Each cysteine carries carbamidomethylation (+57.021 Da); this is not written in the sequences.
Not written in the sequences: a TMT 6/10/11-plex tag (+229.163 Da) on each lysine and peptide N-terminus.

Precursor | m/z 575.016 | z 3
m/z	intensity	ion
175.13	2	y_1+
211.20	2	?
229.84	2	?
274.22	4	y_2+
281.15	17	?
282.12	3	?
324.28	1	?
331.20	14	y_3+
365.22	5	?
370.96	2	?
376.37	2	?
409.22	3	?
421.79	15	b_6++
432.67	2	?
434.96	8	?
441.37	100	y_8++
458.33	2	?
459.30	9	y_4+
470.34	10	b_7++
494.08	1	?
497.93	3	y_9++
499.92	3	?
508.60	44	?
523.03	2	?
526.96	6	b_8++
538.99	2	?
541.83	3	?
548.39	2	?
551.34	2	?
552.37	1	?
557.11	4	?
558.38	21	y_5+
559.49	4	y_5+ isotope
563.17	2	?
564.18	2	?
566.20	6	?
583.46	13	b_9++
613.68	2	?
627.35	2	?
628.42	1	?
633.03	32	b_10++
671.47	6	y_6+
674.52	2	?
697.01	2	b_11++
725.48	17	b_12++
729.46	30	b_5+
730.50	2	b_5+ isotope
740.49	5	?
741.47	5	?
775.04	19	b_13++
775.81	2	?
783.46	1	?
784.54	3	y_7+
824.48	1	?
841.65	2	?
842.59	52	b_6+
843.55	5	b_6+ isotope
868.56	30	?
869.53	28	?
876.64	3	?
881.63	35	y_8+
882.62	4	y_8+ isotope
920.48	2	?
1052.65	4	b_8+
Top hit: AVAEQ[+0.9840]IPLLVQGVR
Assignment confidence: highly likely
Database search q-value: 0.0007; Measured neutral mass: 1722.026 Da

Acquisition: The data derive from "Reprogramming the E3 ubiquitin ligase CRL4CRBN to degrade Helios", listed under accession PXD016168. organism=Homo sapiens. Sample conditions: run type: fraction series; strain: Jurkat; material: cells; health: T-cell acute lymphoblastic leukemia cell line; time: 4 hours; tmt channels: vehicle (DMSO) x3, ALV1 1 µM, ALV2 1 µM; fraction: 10. Proteins were proteolysed with trypsin. Spectra were acquired by CID fragmentation; the instrument was Orbitrap Fusion Lumos. Fragment tolerance: 0.5 m/z.